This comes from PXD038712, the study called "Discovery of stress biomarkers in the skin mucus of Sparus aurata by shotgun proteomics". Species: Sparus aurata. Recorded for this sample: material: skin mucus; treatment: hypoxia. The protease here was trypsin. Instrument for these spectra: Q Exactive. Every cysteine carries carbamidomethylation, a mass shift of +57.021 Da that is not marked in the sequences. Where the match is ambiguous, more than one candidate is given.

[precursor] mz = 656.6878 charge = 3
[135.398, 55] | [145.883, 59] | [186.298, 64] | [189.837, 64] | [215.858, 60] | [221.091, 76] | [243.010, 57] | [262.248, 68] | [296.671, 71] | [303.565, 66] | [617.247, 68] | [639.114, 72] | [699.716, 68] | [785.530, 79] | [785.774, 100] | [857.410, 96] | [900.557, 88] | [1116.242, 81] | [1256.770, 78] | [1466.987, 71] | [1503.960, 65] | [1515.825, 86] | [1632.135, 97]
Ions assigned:
mz,ion
785.530,y7
857.410,b8
900.557,y8
ID: AISREDANNPDILANVKK - 0.60